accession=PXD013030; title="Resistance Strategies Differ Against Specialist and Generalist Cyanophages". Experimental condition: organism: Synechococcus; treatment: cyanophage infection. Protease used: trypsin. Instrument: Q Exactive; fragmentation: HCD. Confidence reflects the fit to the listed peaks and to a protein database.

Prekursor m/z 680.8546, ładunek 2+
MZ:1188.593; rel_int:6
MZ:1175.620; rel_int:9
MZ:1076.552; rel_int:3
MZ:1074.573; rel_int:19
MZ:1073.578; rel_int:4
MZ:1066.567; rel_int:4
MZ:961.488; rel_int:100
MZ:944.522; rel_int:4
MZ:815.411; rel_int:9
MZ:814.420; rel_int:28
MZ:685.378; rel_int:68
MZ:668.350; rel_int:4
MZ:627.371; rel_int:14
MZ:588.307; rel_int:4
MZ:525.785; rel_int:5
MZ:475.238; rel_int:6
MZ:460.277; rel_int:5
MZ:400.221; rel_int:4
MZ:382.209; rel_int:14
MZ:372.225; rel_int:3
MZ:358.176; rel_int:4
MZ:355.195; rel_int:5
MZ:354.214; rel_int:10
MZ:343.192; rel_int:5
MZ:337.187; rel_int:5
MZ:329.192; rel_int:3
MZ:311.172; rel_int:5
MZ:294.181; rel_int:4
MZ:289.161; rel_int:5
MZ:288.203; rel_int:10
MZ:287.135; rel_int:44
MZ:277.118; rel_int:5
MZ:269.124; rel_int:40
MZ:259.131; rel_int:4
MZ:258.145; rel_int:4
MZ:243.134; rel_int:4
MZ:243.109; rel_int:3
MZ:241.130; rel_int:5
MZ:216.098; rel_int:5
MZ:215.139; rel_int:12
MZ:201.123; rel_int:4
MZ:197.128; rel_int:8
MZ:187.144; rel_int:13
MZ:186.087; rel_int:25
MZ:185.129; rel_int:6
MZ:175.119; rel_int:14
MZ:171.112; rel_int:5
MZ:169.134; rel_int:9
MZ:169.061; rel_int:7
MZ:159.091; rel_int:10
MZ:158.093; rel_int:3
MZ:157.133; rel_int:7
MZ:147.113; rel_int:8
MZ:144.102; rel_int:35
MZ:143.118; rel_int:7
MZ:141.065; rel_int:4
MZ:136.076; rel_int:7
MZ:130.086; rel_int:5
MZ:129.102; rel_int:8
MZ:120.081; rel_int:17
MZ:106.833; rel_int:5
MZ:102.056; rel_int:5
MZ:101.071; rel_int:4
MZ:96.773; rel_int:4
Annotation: 102.056 immonium E; 120.081 immonium F; 158.093 a2; 159.091 immonium W; 169.061 b2-NH3; 175.119 y1; 186.087 b2; 187.144 int. TI-CO; 197.128 int. TI-H2O; 215.139 int. TI; 216.098 int. NT; 269.124 b3-H2O; 277.118 int. FE; 287.135 b3; 289.161 y2; 343.192 y5 2+; 372.225 a4; 382.209 b4-H2O; 400.221 b4; 475.238 y3; 668.350 y5-NH3; 685.378 y5; 814.420 y6; 815.411 y6 M+1; 961.488 y7; 1074.573 y8; 1175.620 y9
Best match: ANTIFEPIWNR
Confidence: 99%
PTMs: none | Formula: C63H93N17O17 | Explained intensity: 67% | Cleavages seen: 8 of 10 | Peptide ends: one end was not made by the enzyme | Stretches of unproven order: A1-N2, P7-I8